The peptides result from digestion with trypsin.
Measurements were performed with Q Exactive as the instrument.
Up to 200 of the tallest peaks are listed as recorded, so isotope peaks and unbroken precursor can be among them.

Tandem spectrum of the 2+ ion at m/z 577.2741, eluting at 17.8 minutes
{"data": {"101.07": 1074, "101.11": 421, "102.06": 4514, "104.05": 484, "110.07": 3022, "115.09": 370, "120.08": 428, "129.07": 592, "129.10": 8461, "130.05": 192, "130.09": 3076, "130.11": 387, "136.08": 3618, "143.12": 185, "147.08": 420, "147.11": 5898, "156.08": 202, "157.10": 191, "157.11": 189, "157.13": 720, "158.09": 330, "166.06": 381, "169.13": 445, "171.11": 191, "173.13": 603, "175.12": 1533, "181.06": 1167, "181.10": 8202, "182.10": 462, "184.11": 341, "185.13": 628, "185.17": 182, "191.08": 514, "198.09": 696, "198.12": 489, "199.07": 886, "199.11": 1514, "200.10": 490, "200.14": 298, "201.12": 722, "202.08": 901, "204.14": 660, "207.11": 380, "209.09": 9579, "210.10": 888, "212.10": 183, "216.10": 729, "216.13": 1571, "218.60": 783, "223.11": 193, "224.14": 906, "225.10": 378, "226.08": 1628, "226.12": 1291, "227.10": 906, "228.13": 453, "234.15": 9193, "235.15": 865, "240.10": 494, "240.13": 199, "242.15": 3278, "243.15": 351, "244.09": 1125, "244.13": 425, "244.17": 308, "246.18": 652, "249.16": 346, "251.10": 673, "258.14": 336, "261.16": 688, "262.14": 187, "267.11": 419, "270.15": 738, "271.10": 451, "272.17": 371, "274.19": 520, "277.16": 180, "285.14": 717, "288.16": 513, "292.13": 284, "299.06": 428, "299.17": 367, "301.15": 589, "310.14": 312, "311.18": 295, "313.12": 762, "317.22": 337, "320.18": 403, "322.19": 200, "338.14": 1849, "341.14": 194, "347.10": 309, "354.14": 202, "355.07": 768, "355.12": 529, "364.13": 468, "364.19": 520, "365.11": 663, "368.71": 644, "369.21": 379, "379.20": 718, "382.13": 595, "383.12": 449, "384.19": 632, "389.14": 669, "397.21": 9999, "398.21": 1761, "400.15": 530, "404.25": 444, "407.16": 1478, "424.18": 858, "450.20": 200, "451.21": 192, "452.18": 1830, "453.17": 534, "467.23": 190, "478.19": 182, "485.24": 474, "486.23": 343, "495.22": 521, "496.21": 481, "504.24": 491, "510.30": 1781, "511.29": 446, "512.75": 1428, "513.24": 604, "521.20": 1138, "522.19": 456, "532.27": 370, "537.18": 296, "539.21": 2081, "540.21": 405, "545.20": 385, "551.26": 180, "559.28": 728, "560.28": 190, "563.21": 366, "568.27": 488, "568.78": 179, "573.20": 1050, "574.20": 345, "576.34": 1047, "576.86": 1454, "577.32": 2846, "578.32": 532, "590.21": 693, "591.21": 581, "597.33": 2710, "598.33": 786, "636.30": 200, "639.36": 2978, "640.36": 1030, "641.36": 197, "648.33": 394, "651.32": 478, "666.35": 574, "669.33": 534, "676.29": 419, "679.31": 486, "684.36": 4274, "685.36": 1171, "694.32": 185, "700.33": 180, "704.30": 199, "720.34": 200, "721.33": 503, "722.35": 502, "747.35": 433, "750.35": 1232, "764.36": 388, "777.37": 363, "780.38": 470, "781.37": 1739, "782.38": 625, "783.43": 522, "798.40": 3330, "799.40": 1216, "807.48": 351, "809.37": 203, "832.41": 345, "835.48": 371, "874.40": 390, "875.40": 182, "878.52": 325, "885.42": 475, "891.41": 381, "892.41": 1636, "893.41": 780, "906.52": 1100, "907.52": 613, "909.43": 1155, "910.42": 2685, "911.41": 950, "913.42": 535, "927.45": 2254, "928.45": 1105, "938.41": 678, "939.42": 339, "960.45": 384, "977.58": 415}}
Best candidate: EPENSSIYSK
Probability: 99%
Alternative assignments: none in contention
Theoretical neutral mass: 1152.5299 Da
Precursor error: +3.3 ppm
Cleavages seen: 9 of 9
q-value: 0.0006
Measured neutral mass: 1152.534 Da
Order taken from the database: none
Ions assigned: 101.11 = immonium K, 102.06 = a(1)+, 129.10 = y(1)-H2O+, 130.09 = y(1)-NH3+, 130.11 = y(1)-H2O+ 13C, 136.08 = immonium Y, 147.11 = y(1)+, 173.13 = int SI-CO, 199.11 = a(2)+, 201.12 = int SI, 202.08 = int NS, 209.09 = b(2)-H2O+, 210.10 = b(2)-H2O+ 13C, 216.10 = int EN-CO, 216.13 = y(2)-H2O+, 223.11 = int YS-CO, 226.08 = int EN-H2O, 227.10 = b(2)+, 234.15 = y(2)+, 235.15 = y(2)+ 13C, 244.09 = int EN, 249.16 = int IY-CO, 251.10 = int YS, 270.15 = int SSI-H2O, 277.16 = int IY, 288.16 = int SSI, 338.14 = b(3)-H2O+, 341.14 = int PEN, 364.19 = int SIY, 379.20 = y(3)-H2O+, 397.21 = y(3)+, 398.21 = y(3)+ 13C, 452.18 = b(4)-H2O+, 504.24 = y(9)-NH3++, 510.30 = y(4)+, 512.75 = y(9)++, 539.21 = b(5)-H2O+, 540.21 = b(5)-H2O+ 13C, 568.27 = precursor-H2O++, 597.33 = y(5)+, 598.33 = y(5)+ 13C, 666.35 = y(6)-H2O+, 684.36 = y(6)+, 685.36 = y(6)+ 13C, 781.37 = y(7)-NH3+, 782.38 = y(7)-NH3+ 13C, 798.40 = y(7)+, 799.40 = y(7)+ 13C, 909.43 = y(8)-H2O+, 910.42 = y(8)-NH3+, 927.45 = y(8)+, 928.45 = y(8)+ 13C